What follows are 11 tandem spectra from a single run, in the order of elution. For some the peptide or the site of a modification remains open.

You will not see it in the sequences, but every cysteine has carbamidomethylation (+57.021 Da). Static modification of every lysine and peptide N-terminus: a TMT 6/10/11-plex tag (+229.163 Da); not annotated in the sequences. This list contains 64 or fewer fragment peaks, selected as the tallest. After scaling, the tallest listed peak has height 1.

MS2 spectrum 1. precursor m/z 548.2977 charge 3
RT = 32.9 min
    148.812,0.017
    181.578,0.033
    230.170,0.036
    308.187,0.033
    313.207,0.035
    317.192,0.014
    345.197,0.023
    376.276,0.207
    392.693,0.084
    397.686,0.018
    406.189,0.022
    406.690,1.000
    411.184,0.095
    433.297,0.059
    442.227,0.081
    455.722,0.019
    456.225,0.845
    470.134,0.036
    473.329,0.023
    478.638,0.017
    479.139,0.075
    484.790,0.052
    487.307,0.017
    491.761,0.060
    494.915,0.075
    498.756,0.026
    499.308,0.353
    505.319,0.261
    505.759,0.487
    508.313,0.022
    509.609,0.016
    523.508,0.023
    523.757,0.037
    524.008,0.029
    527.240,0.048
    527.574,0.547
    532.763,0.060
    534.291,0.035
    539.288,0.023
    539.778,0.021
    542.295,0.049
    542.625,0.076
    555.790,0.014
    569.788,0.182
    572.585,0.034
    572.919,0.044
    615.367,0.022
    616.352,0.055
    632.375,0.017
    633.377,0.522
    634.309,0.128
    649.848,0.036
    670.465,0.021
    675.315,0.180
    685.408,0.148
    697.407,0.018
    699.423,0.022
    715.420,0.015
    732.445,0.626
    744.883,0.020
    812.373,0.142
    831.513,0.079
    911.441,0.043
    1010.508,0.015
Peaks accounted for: 406.690 is b5^2, 456.225 is b6^2, 732.445 is y4, 633.377 is y3, 505.759 is b7^2, 505.319 is y2, 376.276 is y1, 569.788 is b8^2, 675.315 is b4, 812.373 is b5, 634.309 is b9^2, 831.513 is y5, 542.625 is prec-NH3^3, 616.352 is y3-NH3, 484.790 is y6^2, 542.295 is prec-H2O^3, 911.441 is b6, 649.848 is y9^2, 230.170 is cleaved tag, 308.187 is y3-H2O^2, 345.197 is b1, 615.367 is y3-H2O, 397.686 is b5-H2O^2, 487.307 is y2-H2O, 1010.508 is b7, 715.420 is y4-NH3, 317.192 is y3^2
Possible identities: {"DNSEHVVQEK": "very strong"}
Bonds covered: 7 of 9 | Protein match: DNA/RNA-binding protein ALBA1 (ALBA1, Q8IAX8) | Observed mass: 1641.871 Da | Termini: one end was not made by the enzyme

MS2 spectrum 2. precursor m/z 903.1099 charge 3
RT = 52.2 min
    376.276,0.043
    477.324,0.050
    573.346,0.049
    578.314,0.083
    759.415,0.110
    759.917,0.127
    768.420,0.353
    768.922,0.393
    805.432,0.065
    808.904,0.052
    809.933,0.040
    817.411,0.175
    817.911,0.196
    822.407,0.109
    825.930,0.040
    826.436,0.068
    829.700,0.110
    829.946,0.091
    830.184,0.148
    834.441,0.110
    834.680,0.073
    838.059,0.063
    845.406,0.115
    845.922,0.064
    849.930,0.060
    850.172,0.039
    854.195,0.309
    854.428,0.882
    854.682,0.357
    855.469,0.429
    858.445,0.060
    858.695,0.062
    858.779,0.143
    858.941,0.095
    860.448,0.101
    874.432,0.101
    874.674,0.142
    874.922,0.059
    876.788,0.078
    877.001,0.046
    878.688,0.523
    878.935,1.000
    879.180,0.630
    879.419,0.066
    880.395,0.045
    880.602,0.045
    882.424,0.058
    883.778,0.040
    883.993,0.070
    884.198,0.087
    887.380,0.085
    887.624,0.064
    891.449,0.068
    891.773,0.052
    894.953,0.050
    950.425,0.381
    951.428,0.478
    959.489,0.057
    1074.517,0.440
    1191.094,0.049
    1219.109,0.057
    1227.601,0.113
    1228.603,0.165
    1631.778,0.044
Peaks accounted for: -
Possible identities: no confident match
Observed mass: 2706.308 Da

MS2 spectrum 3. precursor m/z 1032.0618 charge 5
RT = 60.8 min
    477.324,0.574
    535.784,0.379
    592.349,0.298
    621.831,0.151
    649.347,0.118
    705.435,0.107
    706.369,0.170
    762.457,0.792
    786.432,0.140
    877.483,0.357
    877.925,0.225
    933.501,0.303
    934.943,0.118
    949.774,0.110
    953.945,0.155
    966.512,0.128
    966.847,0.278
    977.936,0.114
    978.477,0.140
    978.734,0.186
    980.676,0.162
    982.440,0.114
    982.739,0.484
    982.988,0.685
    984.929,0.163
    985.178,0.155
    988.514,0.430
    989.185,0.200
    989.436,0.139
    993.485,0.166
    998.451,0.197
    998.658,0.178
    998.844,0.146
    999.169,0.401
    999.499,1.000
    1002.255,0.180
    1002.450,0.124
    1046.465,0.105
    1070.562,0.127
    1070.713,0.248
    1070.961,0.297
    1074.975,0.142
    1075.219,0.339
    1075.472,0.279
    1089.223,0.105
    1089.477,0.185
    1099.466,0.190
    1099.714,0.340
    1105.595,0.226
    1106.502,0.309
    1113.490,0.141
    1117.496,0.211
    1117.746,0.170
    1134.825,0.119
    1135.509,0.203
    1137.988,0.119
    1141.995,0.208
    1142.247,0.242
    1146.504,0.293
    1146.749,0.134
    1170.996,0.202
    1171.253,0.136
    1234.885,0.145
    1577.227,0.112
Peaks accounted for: 762.457 is y5, 477.324 is y2, 988.514 is y7-H2O, 535.784 is b7^2, 877.483 is y6, 1106.502 is b17^2, 933.501 is b6, 592.349 is y3, 1105.595 is y8, 877.925 is b13^2, 1135.509 is b27^3, 706.369 is b10^2, 953.945 is y15-H3PO4^2, 621.831 is y9^2, 786.432 is b5, 1070.562 is b7, 1134.825 is y27^3, 649.347 is b9^2, 934.943 is b14^2, 982.440 is y23^3, 705.435 is y4
Possible identities: {"NTVQNFHINNNNDNNNDNNNTQQLQHN[+0.9840]NNS[+79.9663]DHVEDGLDTK": "very weak", "NTVQNFHINNNNDNNNDNN[+0.9840]NTQQLQHNNNS[+79.9663]DHVEDGLDTK": "very weak", "NTVQNFHINNNNDNNNDNNN[+0.9840]TQQLQHNNNS[+79.9663]DHVEDGLDTK": "very weak", "NTVQNFHINNNNDNNNDN[+0.9840]NNTQQLQHNNNS[+79.9663]DHVEDGLDTK": "very weak"}
Observed mass: 5155.273 Da

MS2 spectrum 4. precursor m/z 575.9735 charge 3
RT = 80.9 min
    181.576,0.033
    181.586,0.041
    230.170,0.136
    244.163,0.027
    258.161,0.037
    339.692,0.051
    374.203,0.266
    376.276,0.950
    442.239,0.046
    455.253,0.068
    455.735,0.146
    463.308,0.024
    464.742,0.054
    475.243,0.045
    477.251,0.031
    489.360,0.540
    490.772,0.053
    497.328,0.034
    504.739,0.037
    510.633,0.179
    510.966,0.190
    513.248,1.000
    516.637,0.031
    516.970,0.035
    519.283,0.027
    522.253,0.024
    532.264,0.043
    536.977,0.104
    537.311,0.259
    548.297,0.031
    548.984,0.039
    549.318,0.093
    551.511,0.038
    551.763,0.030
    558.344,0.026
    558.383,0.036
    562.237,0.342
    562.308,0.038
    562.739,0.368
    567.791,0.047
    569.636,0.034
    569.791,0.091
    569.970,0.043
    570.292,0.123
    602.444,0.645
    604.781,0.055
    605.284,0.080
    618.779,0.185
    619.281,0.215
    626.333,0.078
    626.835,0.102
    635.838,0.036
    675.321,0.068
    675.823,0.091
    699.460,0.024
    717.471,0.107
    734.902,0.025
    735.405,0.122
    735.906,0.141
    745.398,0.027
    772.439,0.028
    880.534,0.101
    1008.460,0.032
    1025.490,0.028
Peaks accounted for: 513.248 is b6-H3PO4^2, 376.276 is y1, 602.444 is y3, 489.360 is y2, 562.739 is b6^2 13C, 562.237 is b6^2, 374.203 is b4-H3PO4^2, 619.281 is b7^2 13C, 618.779 is b7^2, 455.735 is b5-H3PO4^2, 230.170 is cleaved tag, 570.292 is b7-H3PO4^2 13C, 717.471 is y4, 626.835 is b8-H3PO4^2 13C, 880.534 is y5, 569.791 is b7-H3PO4^2, 675.823 is b8^2 13C, 626.333 is b8-H3PO4^2, 675.321 is b8^2, 339.692 is b3^2, 569.970 is prec-H2O^3 13C, 258.161 is b2^2, 569.636 is prec-H2O^3, 1025.490 is b6-H3PO4, 699.460 is y4-H2O
Possible identities: {"REYS[+79.9663]YDILK via the M+1 peak": "very strong"}
Bonds covered: 7 of 8 | Protein match: Bromodomain protein, putative (PF3D7_1475600, Q8IK82) | Observed mass: 1724.899 Da (M+1 peak)

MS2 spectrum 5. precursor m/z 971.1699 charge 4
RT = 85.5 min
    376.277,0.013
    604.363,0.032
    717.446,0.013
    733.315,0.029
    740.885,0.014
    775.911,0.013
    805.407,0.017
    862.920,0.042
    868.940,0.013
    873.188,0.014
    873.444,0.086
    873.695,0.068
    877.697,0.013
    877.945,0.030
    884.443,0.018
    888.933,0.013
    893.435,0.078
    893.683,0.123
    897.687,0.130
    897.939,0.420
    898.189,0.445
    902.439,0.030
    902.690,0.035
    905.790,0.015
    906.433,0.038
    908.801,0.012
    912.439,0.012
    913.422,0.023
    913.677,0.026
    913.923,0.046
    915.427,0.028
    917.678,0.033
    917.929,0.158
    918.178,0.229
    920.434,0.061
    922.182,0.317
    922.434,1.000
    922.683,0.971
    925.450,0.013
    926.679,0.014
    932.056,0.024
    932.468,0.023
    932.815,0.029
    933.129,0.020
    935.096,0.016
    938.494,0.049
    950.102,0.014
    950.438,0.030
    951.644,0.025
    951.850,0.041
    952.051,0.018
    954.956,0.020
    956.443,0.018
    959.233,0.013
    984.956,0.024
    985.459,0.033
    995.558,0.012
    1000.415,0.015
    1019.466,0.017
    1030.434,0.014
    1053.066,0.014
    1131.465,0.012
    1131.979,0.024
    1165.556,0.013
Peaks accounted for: 920.434 is b11^2, 862.920 is b10^2, 985.459 is b12^2 13C, 604.363 is y3, 733.315 is b4, 984.956 is b12^2, 884.443 is y5, 1019.466 is b13-H3PO4^2, 805.407 is b9^2, 1030.434 is y13-H3PO4^2, 740.885 is b8^2, 376.277 is y1, 717.446 is y4
Possible identities: {"NNCDYNIKEDDES[+79.9663]GS[+79.9663]S[+79.9663]NKS[+79.9663]INNK": "strong"}
Bonds covered: 10 of 22 | Protein match: HECT-type E3 ubiquitin transferase (PF3D7_0704600, C0H4K6) | Observed mass: 3880.650 Da

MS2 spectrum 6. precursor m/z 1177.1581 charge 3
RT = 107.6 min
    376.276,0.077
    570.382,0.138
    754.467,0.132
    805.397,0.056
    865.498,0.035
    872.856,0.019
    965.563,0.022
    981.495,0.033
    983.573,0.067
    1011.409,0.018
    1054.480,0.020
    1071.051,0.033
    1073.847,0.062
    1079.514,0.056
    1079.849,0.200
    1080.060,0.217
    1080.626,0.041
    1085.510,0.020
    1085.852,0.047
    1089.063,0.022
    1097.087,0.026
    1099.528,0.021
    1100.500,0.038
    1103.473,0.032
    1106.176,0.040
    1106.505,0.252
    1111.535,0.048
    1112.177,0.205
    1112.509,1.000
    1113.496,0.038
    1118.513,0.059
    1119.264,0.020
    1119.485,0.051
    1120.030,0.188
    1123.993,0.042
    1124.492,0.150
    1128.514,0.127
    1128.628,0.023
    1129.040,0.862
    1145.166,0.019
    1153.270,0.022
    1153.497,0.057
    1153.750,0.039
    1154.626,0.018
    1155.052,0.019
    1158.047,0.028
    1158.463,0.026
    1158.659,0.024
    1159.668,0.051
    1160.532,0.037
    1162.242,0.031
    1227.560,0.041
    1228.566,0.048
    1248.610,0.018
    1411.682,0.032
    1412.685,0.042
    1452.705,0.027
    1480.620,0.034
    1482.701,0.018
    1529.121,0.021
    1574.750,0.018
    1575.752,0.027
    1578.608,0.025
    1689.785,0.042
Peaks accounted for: 376.276 is y1, 1228.566 is b9 13C, 1412.685 is b11 13C, 1227.560 is b9, 981.495 is b7, 1103.473 is b18-H2O^2, 1411.682 is b11, 1575.752 is b12 13C, 1574.750 is b12
Possible identities: {"HIGNTNDMDAIYNGPS[+79.9663]DVS[+79.9663]HGS[+79.9663]TWDK": "very weak", "HIGNTNDMDAIYNGPS[+79.9663]DVSHGS[+79.9663]T[+79.9663]WDK": "very weak", "HIGNTNDMDAIYNGPS[+79.9663]DVS[+79.9663]HGST[+79.9663]WDK": "very weak", "HIGNTNDMDAIYNGPSDVS[+79.9663]HGS[+79.9663]T[+79.9663]WDK": "very weak"}
Positional isomers that this scan does not fully resolve.
Observed mass: 3528.452 Da

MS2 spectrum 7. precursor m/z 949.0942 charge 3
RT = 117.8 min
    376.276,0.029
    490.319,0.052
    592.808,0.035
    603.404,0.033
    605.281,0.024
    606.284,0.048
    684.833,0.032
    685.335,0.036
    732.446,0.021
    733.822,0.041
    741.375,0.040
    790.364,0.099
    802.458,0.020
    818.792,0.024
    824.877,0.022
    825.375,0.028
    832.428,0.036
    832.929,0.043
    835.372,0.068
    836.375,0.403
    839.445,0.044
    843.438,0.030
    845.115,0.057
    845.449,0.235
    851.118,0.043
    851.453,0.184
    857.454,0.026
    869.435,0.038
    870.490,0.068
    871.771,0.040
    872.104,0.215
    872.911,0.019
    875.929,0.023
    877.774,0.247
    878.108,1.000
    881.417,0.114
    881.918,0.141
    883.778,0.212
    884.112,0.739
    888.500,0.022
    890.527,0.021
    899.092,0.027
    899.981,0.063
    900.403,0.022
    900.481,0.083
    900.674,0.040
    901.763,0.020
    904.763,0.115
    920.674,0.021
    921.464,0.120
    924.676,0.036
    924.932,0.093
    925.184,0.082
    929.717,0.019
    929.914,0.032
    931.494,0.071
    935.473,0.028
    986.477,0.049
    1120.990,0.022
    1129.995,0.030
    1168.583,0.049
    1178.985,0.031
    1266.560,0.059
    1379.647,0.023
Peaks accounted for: 790.364 is b9^2, 924.932 is b12-H3PO4^2, 1266.560 is y8, 490.319 is y2, 1168.583 is y8-H3PO4, 986.477 is y6, 733.822 is b8^2, 741.375 is b9-H3PO4^2, 685.335 is b8-H3PO4^2 13C, 592.808 is b6^2, 603.404 is y3, 684.833 is b8-H3PO4^2, 376.276 is y1, 825.375 is b10-H3PO4^2 13C, 1379.647 is y9, 824.877 is b10-H3PO4^2, 888.500 is y6-H3PO4, 732.446 is y4
Possible identities: {"S[+79.9663]NTSQKS[+79.9663]DIS[+79.9663]ISS[+79.9663]EINK": "very weak", "SNTS[+79.9663]QKS[+79.9663]DIS[+79.9663]ISS[+79.9663]EINK": "very weak", "SNT[+79.9663]SQKS[+79.9663]DIS[+79.9663]ISS[+79.9663]EINK": "very weak", "S[+79.9663]NTS[+79.9663]QKSDIS[+79.9663]ISS[+79.9663]EINK": "very weak"}
Positional isomers that this scan does not fully resolve.
Observed mass: 2844.261 Da

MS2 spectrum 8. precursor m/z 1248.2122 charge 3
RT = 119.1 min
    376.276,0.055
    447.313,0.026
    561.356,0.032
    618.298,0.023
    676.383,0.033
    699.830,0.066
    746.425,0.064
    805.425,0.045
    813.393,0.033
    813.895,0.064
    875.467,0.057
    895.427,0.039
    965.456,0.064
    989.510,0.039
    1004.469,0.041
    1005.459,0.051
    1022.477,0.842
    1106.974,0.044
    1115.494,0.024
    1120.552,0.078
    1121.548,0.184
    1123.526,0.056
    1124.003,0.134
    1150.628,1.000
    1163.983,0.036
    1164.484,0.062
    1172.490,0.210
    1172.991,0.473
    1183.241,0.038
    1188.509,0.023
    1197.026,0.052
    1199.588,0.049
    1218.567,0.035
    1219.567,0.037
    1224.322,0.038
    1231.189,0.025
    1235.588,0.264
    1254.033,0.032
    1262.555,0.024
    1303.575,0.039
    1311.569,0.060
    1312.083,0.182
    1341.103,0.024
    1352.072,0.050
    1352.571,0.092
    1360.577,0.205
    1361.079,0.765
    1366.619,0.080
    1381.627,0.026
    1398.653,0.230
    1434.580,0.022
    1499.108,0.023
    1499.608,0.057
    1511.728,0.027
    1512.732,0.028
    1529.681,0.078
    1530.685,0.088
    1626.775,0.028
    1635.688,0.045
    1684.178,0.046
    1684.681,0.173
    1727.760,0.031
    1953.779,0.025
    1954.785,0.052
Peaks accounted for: 1022.477 is y7, 1235.588 is b9, 1398.653 is y10, 1121.548 is y8, 1530.685 is b11 13C, 1366.619 is b10, 1120.552 is b8, 1529.681 is b11, 699.830 is y10^2, 965.456 is y6, 746.425 is b5, 813.895 is y12^2 13C, 875.467 is b6, 376.276 is y1, 1954.785 is b14 13C, 1005.459 is y7-NH3, 805.425 is y5, 1106.974 is y16^2, 1004.469 is y7-H2O, 989.510 is b7, 676.383 is y4, 813.393 is y12^2, 561.356 is y3, 1254.033 is y18^2, 1512.732 is y11 13C, 1511.728 is y11, 447.313 is y2, 1381.627 is y10-NH3, 1953.779 is b14, 1262.555 is y19-H3PO4^2, 1188.509 is y17^2, 618.298 is y9^2
Possible identities: {"NSTTIENMDMYS[+79.9663]QEYNIYNVGCEDNAK via the M+1 peak": "strong", "NSTTIENMDMYSQEY[+79.9663]NIYNVGCEDNAK via the M+1 peak": "very weak"}
Positional isomers that this scan does not fully resolve.
Bonds covered: 20 of 26 | Protein match: Palmitoyltransferase (PF3D7_0609800, C6KSU5) | Observed mass: 3741.615 Da (M+1 peak)

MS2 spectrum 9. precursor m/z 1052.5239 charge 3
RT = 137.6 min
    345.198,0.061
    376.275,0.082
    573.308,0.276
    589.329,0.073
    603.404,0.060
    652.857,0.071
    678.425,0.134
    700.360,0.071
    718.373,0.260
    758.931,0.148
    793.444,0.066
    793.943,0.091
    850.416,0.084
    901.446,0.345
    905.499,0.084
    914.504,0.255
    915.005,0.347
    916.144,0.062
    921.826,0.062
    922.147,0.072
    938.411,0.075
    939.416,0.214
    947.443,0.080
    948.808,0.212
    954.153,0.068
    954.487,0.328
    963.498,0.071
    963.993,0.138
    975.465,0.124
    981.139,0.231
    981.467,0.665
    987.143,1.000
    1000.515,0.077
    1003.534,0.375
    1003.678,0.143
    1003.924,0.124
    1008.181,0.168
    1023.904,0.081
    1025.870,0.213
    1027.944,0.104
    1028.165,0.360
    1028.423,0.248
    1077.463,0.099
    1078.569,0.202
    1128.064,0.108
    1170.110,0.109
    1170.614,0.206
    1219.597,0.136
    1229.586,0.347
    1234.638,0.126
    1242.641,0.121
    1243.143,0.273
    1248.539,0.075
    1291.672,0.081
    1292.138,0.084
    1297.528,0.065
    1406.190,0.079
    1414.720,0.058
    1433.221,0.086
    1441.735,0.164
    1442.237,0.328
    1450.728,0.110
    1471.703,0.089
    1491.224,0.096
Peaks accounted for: 915.005 is y14-H3PO4^2 13C, 1229.586 is b9, 901.446 is b6, 954.487 is y14-H2O^2, 1442.237 is b22-H3PO4^2 13C, 573.308 is b3, 1243.143 is y20-H3PO4^2 13C, 718.373 is y6, 914.504 is y14-H3PO4^2, 1170.614 is b17-H3PO4^2 13C, 1078.569 is y17-H3PO4^2, 1441.735 is b22-H3PO4^2, 758.931 is y11^2, 963.993 is y14^2 13C, 1234.638 is b18-H3PO4^2, 1242.641 is y20-H3PO4^2, 1170.110 is b17-H3PO4^2, 793.943 is y12-H3PO4^2 13C, 1471.703 is b11, 1433.221 is b21^2, 947.443 is y8, 1000.515 is b7, 589.329 is y5, 652.857 is y9^2, 700.360 is y6-H2O, 963.498 is y14^2, 793.444 is y12-H3PO4^2, 345.198 is b1
Possible identities: {"DIDVNDVNDLES[+79.9663]IVKNDEISVDR via the M+1 peak": "very strong"}
Bonds covered: 12 of 22 | Protein match: ATP-dependent RNA helicase DDX60, putative (PF3D7_0903400, Q8I3B4) | Observed mass: 3154.550 Da (M+1 peak)

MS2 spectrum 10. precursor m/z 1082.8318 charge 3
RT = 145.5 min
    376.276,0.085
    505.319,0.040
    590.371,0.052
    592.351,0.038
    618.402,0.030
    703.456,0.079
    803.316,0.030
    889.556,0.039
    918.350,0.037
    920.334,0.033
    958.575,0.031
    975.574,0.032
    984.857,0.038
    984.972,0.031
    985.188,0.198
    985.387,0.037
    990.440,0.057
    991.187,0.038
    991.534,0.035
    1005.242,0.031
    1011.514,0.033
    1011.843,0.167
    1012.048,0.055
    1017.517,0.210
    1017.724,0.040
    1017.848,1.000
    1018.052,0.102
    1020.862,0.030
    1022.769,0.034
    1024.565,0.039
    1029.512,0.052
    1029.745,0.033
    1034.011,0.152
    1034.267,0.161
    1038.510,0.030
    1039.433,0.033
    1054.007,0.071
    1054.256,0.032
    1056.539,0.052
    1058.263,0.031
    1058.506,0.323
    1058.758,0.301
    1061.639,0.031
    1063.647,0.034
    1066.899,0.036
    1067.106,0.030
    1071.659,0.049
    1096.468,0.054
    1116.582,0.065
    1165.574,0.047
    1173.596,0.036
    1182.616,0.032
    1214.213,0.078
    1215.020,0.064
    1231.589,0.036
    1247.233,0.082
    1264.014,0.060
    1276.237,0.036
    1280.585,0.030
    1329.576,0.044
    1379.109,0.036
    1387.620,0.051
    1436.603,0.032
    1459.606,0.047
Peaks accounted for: 376.276 is y1, 703.456 is y4, 1264.014 is b16-NH3^2, 990.440 is b12-H3PO4^2, 590.371 is y3, 1071.659 is y8-H3PO4, 889.556 is y6, 918.350 is b5, 1173.596 is y16-H3PO4^2, 1039.433 is b12^2, 958.575 is y7-H3PO4, 803.316 is b4
Possible identities: {"YNT[+79.9663]DDS[+79.9663]DIKYEDIS[+79.9663]SVIVDK": "weak", "Y[+79.9663]NTDDS[+79.9663]DIKYEDIS[+79.9663]SVIVDK": "very weak"}
Positional isomers that this scan does not fully resolve.
Observed mass: 3245.474 Da

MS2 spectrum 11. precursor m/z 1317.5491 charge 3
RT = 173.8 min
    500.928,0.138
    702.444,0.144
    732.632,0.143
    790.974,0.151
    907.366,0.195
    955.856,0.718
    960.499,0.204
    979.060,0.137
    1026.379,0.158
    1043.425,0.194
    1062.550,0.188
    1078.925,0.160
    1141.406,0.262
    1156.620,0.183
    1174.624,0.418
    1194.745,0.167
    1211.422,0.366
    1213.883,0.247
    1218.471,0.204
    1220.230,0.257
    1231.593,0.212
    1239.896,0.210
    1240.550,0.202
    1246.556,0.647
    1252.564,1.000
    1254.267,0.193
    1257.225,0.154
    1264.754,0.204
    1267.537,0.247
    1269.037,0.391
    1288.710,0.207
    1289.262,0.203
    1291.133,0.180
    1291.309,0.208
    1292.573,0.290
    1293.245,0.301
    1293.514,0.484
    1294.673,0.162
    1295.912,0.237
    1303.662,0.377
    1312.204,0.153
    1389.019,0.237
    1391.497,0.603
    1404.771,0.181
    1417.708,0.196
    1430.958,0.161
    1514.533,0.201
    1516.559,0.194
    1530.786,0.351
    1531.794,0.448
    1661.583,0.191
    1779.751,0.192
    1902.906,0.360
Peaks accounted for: 1391.497 is y9, 1293.514 is y9-H3PO4, 1531.794 is b11 13C, 1174.624 is b8, 1303.662 is b9, 1530.786 is b11, 1141.406 is y7, 1389.019 is y21^2, 960.499 is b6, 1218.471 is y19-H3PO4^2, 1417.708 is b10, 1043.425 is y7-H3PO4, 1156.620 is b8-H2O, 1026.379 is y6
Possible identities: {"EVELMETIENLSDDIGS[+79.9663]NNFSYDSNDS[+79.9663]S[+79.9663]K": "very weak", "EVELMETIENLSDDIGS[+79.9663]NNFSYDS[+79.9663]NDSS[+79.9663]K": "very weak", "EVELMETIENLS[+79.9663]DDIGSNNFSYDSNDS[+79.9663]S[+79.9663]K": "very weak", "EVELMETIENLSDDIGS[+79.9663]NNFSYDS[+79.9663]NDS[+79.9663]SK": "very weak"}
Positional isomers that this scan does not fully resolve.
Observed mass: 3949.625 Da

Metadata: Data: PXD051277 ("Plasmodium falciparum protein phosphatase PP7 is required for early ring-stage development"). Sampled organism(s): Plasmodium falciparum 3D7. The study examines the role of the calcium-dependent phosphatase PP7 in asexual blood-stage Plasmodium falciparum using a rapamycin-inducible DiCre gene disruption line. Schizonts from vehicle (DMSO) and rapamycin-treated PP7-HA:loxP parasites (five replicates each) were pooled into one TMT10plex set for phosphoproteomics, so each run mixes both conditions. Recorded for this sample: strain: 3D7 DiCre PP7-HA:loxP; material: schizonts (saponin-lysed parasite pellet); medium: RPMI 1640 with Albumax II in human erythrocytes; extract: SMOAC phosphopeptide enrichment, basic reversed-phase fractionation; tmt channels: vehicle (DMSO) vs rapamycin-induced PP7 disruption, 5 each; fraction: fraction 4. Peptides were generated by digestion with trypsin. Spectra from Orbitrap Eclipse, fragmentation method CID.